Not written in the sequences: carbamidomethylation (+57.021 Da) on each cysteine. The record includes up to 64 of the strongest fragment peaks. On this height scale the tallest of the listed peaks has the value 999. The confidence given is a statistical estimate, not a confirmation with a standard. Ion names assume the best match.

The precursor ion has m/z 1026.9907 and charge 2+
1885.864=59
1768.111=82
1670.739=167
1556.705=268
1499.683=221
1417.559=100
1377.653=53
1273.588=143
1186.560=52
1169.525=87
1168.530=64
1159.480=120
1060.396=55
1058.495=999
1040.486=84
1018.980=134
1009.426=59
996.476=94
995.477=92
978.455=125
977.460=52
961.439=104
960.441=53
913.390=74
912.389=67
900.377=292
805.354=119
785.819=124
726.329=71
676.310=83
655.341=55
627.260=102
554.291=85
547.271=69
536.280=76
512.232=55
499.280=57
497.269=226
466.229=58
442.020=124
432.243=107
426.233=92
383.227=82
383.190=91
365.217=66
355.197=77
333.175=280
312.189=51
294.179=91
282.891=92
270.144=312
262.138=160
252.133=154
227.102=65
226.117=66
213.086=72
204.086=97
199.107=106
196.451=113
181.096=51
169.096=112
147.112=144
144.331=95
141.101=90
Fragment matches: 147.112 [y(1)], 262.138 [y(2)], 333.175 [y(3)], 432.243 [y(4)], 547.271 [y(5)], 676.310 [y(6)], 805.354 [y(7)], 961.439 [y(9)], 1058.495 [y(10)], 1186.560 [y(11)], 1273.588 [y(12)], 1499.683 [y(14)], 1556.705 [y(15)], 1670.739 [y(16)], 169.096 [b(2)], 270.144 [b(3)], 383.227 [b(4)], 497.269 [b(5)], 554.291 [b(6)], 995.477 [b(10)], 1377.653 [b(14)], 1040.486 [y(10)-H2O], 1168.530 [y(11)-H2O], 1169.525 [y(11)-NH3], 252.133 [b(3)-H2O], 365.217 [b(4)-H2O], 536.280 [b(6)-H2O], 977.460 [b(10)-H2O], 978.455 [b(10)-NH3], 141.101 [a(2)], 181.096 [PT-H2O internal], 199.107 [PT internal], 226.117 [QP internal], 227.102 [PE internal], 294.179 [PTL-H2O internal], 312.189 [PTL internal], 383.190 [PGVE internal], 426.233 [PTLN internal], 512.232 [PGVEE internal], 627.260 [PGVEED internal], 996.476 [b(10) isotope]
Candidate sequences:
1. APTLNGPESQPGVEEDVADK (prob. 99%)
PTMs: none; Molecular formula: C86H137N23O35; Theoretical neutral mass: 2051.9647 Da; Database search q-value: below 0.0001; Protein: Ubiquitin carboxyl-terminal hydrolase (USP10, A0A671XR58); Neutral mass: 2051.967 Da; Order taken from the database: A1-P2, P7-E8, G12-V13

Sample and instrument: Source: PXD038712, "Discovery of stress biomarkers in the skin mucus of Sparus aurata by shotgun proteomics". The sample originates from Sparus aurata. Conditions of this sample: material: skin mucus; treatment: hypoxia. Digestion of the proteins employed trypsin. Data acquired on Q Exactive.